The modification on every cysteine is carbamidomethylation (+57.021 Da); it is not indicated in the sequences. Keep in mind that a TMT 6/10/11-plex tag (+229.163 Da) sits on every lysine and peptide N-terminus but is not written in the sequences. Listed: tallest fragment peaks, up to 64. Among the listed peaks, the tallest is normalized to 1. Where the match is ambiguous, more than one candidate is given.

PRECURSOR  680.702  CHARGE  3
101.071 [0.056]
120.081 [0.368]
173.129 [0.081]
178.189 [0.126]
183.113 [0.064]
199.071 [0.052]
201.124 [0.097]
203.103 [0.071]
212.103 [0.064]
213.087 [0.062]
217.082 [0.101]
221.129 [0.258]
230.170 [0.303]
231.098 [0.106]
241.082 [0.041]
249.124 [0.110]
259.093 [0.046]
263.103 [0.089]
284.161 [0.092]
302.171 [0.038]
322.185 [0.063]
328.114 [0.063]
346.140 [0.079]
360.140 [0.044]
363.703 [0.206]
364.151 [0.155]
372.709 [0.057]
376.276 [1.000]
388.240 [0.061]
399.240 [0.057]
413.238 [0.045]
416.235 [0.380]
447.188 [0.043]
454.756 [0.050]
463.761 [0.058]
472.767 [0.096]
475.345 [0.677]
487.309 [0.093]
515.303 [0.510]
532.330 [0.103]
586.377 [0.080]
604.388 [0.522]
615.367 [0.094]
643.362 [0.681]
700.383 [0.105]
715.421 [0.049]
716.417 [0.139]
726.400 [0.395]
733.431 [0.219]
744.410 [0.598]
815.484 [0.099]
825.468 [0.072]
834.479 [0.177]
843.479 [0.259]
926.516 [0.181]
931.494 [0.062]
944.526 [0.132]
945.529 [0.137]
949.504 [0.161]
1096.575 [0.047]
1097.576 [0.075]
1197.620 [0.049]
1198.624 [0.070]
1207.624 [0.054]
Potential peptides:
* GEVQTVTFDTEEVK (99%)
Modifications: only the fixed ones; Formula: C84[13C]8H148N18[15N]2O31; Monoisotopic mass: 2039.0828 Da; Bonds covered: 12 of 13; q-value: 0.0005; From protein: Collagen alpha-1(XII) chain (COL12A1, Q99715); Precursor neutral mass: 2039.084 Da; Order not shown by the fragments: G1-E2
Fragment assignments:
101.071 [0.056] (immonium Q)
120.081 [0.368] (immonium F)
173.129 [0.081] (internal TV-CO)
178.189 [0.126] (n/a)
183.113 [0.064] (internal TV-H2O)
199.071 [0.052] (internal DT-H2O)
201.124 [0.097] (internal TV)
203.103 [0.071] (internal TE-CO)
212.103 [0.064] (n/a)
213.087 [0.062] (internal TE-H2O)
217.082 [0.101] (internal DT)
221.129 [0.258] (internal TF-CO)
230.170 [0.303] (whole tag)
231.098 [0.106] (internal TE)
241.082 [0.041] (internal EE-H2O)
249.124 [0.110] (internal TF)
259.093 [0.046] (internal EE)
263.103 [0.089] (internal FD)
284.161 [0.092] (internal TVT-H2O)
302.171 [0.038] (internal TVT)
322.185 [0.063] (n/a)
328.114 [0.063] (n/a)
346.140 [0.079] (internal TFD-H2O)
360.140 [0.044] (internal TEE)
363.703 [0.206] (n/a)
364.151 [0.155] (internal TFD)
372.709 [0.057] (n/a)
376.276 [1.000] (y1)
388.240 [0.061] (a2)
399.240 [0.057] (n/a)
413.238 [0.045] (n/a)
416.235 [0.380] (b2)
447.188 [0.043] (n/a)
454.756 [0.050] (n/a)
463.761 [0.058] (n/a)
472.767 [0.096] (n/a)
475.345 [0.677] (y2)
487.309 [0.093] (a3)
515.303 [0.510] (b3)
532.330 [0.103] (n/a)
586.377 [0.080] (y3-H2O)
604.388 [0.522] (y3)
615.367 [0.094] (a4)
643.362 [0.681] (b4)
700.383 [0.105] (n/a)
715.421 [0.049] (y4-H2O)
716.417 [0.139] (a5)
726.400 [0.395] (b5-H2O)
733.431 [0.219] (y4)
744.410 [0.598] (b5)
815.484 [0.099] (a6)
825.468 [0.072] (b6-H2O)
834.479 [0.177] (y5)
843.479 [0.259] (b6)
926.516 [0.181] (b7-H2O)
931.494 [0.062] (y6-H2O)
944.526 [0.132] (b7)
945.529 [0.137] (b7 iso1)
949.504 [0.161] (y6)
1096.575 [0.047] (y7)
1097.576 [0.075] (n/a)
1197.620 [0.049] (y8)
1198.624 [0.070] (y8 iso1)
1207.624 [0.054] (n/a)

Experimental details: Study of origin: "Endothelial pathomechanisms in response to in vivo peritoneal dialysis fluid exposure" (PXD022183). Species sampled: Homo sapiens. Enzyme used for proteolysis: trypsin. Fragmentation was carried out by HCD, with Q Exactive as the instrument.